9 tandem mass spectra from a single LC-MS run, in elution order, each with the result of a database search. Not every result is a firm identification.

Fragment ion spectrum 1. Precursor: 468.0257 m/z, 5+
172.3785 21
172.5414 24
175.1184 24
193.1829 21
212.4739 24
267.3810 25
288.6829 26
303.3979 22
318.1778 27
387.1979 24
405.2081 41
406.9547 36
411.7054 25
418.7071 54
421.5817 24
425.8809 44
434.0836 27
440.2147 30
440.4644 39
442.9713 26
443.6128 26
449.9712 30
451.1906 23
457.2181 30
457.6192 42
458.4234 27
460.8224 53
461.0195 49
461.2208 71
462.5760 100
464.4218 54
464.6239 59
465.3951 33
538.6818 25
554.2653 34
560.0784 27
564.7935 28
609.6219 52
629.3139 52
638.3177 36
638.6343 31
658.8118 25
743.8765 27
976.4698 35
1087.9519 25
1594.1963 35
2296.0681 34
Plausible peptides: unidentified

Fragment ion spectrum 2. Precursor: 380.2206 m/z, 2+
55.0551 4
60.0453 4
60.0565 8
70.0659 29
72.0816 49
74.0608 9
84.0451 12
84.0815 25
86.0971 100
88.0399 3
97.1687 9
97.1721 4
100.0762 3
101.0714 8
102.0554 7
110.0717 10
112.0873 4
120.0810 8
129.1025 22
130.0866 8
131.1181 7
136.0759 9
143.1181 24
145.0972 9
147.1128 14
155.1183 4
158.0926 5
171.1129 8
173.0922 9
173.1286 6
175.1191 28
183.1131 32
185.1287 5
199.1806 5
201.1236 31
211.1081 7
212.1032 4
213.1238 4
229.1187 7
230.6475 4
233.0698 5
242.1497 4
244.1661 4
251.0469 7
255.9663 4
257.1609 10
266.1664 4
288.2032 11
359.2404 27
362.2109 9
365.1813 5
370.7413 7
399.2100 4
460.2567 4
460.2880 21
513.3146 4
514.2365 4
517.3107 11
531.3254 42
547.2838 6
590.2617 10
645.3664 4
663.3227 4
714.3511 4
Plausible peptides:
- EVATAIR	85%
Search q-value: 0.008; Order taken from the database: E1-V2
Fragment ions:
imm L/I: 86.0971
imm V: 72.0816
y5+: 531.3254
a2+: 201.1236
y1+: 175.1191
y3+: 359.2404
internal VA-CO: 143.1181
y4+: 460.2880
imm E-H2O: 84.0451
y2+: 288.2032
y5-H2O++: 257.1609
internal AT: 173.0922
internal AT-CO: 145.0972
imm T: 74.0608
internal VA: 171.1129
b2-H2O+: 211.1081
a1+: 102.0554
b2+: 229.1187
internal AI: 185.1287
y1-NH3+: 158.0926
y4++: 230.6475
y5-H2O+: 513.3146
imm R-NH3: 112.0873
y5++: 266.1664

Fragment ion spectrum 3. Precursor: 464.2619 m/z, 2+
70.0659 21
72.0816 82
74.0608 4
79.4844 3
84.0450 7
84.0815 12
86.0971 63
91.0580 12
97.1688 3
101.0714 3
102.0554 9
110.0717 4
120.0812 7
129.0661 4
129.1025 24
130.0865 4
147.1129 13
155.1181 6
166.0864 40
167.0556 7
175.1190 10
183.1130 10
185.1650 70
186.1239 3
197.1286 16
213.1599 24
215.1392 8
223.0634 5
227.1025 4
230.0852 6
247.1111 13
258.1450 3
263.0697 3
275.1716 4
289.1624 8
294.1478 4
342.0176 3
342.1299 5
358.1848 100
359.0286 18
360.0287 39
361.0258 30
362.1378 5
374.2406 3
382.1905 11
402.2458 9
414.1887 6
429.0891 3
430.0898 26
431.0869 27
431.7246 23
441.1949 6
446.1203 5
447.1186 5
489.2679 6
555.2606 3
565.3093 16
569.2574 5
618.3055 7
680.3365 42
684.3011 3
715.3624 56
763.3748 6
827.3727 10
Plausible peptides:
- LVPEDVQK	95%
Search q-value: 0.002; Order taken from the database: L1-V2
Fragment ions:
y6++: 358.1848
imm V: 72.0816
a2+: 185.1650
imm L/I: 86.0971
y6+: 715.3624
b2+: 213.1599
y1-H2O+: 129.1025
imm P: 70.0659
internal VP: 197.1286
y1+: 147.1129
imm K-NH3: 84.0815
imm E: 102.0554
y5+: 618.3055
imm E-H2O: 84.0450
internal VPED: 441.1949
y4+: 489.2679
internal PEDVQ: 569.2574
internal PED: 342.1299
internal PE: 227.1025
y1-NH3+: 130.0865
y2+: 275.1716
imm Q: 101.0714
y2-NH3+: 258.1450
y3+: 374.2406
Apparently also in the isolation window: VM(ox)DYINR [z=2] - y1+ 175.1190, b2+ 247.1111, y2+ 289.1624, b3+ 362.1378, y3+ 402.2458, y4+ 565.3093, y5+ 680.3365, y6+ 827.3727

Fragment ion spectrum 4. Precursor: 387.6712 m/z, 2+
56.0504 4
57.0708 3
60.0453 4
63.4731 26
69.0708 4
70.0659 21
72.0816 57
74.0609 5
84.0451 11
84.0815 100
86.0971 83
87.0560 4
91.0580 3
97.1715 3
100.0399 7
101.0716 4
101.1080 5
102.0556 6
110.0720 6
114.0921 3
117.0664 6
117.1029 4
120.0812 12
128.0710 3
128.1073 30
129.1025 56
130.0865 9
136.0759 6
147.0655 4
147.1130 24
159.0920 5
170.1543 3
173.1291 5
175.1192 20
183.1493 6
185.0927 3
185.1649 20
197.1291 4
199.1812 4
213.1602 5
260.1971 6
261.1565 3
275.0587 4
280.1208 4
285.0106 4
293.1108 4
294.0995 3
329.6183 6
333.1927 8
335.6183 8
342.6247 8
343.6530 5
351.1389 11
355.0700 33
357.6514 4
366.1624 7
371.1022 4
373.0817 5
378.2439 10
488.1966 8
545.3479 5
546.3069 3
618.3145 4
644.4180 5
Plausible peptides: no reliable match

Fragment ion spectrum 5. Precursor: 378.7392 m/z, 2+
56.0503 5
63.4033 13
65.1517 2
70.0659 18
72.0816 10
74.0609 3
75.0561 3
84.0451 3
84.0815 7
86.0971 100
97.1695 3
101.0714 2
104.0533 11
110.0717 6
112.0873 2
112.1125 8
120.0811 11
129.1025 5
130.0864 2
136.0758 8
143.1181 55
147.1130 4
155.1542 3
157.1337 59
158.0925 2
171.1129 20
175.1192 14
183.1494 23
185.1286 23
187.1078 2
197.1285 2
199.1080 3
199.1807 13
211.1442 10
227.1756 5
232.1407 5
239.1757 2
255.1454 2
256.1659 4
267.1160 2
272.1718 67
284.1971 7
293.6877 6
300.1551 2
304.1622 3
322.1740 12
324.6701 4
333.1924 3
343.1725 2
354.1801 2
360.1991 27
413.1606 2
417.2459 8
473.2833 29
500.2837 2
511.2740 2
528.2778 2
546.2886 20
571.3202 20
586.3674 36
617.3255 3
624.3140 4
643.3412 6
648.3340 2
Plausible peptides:
- GILIQGR	80%
Fragment ions:
imm L/I: 86.0971
a2+: 143.1181
y5+: 586.3674
y4+: 473.2833
y3+: 360.1991
b2+: 171.1129
y1+: 175.1192
internal IL-CO: 199.1807
b3+: 284.1971
y5++: 293.6877
internal IL: 227.1756
y2+: 232.1407
imm Q-NH3: 84.0451
imm R-NH3: 112.0873
y3-NH3+: 343.1725
imm Q: 101.0714
y1-NH3+: 158.0925

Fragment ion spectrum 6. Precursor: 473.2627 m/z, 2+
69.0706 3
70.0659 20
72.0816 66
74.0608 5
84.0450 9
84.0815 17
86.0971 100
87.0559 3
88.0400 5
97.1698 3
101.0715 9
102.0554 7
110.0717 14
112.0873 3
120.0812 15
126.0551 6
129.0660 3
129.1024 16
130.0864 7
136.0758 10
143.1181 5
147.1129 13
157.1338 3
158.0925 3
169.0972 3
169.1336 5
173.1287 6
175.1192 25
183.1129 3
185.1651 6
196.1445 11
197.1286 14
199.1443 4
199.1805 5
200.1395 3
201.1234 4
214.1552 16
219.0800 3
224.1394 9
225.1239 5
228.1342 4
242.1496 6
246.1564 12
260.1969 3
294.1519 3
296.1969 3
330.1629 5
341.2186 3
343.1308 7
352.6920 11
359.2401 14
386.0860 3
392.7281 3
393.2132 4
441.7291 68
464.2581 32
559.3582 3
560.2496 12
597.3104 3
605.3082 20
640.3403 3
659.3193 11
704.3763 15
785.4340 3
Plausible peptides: unknown

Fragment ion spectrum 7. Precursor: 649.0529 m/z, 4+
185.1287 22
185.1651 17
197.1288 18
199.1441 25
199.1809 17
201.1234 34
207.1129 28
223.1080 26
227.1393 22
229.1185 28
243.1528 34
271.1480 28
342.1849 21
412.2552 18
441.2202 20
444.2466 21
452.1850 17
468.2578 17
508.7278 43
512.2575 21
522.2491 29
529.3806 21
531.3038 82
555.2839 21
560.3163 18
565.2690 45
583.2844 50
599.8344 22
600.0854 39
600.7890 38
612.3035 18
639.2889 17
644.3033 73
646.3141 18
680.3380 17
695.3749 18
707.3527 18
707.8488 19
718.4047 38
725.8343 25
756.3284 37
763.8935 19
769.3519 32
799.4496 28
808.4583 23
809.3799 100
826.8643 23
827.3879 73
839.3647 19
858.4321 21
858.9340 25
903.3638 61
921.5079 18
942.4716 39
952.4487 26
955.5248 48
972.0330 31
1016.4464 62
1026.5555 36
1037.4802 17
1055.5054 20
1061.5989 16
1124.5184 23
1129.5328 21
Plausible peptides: no reliable match

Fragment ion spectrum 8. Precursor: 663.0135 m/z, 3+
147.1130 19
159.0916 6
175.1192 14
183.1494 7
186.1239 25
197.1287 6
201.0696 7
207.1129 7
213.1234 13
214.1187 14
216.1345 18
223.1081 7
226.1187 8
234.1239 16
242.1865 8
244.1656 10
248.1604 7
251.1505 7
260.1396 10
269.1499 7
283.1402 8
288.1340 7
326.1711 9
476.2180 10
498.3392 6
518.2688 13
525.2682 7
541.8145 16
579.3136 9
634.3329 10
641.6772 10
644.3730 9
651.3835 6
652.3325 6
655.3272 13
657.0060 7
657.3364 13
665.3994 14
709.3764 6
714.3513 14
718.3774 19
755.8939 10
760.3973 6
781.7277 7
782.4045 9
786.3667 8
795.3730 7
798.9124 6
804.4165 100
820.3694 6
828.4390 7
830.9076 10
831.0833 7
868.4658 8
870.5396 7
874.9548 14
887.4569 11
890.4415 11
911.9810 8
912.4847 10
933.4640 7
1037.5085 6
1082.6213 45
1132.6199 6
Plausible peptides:
- NVLHQC(nem)IM(ox)ELFDKKK	60%
- YSKPGSDRFVFLLC(nem)TK as its M+1 isotope	20%
Different peptides fit this precursor.
Fragment ions for the leading candidate:
a2+: 186.1239
y1+: 147.1130
b2+: 214.1187
y5+: 665.3994
precursor-NH3+++: 657.3364
y13++: 887.4569
precursor-CH4SO+++: 641.6772
y12++: 830.9076
b7+: 933.4640
precursor-H2O+++: 657.0060
y12-CH4SO++: 798.9124

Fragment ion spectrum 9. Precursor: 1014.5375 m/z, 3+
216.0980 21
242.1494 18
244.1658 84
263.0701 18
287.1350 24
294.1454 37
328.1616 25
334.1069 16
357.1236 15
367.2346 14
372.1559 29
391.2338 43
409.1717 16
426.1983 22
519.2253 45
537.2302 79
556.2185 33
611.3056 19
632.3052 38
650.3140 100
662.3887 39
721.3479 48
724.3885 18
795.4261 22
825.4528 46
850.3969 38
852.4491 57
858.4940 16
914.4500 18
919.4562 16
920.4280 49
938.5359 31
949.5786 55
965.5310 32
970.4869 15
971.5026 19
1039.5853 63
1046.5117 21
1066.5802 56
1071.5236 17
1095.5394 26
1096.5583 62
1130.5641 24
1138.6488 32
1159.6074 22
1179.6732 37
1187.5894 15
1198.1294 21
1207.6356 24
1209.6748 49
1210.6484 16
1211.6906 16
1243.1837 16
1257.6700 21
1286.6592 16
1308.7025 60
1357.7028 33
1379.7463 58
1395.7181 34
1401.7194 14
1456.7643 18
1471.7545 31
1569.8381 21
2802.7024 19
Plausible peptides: unknown

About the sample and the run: The sample under study is from Drosophila melanogaster. Experimental condition: strain: S2R+; material: cells; genotype: control knockdown (lacZ dsRNA). The proteins underwent trypsin digestion. Run on Q Exactive Plus, fragmented with HCD.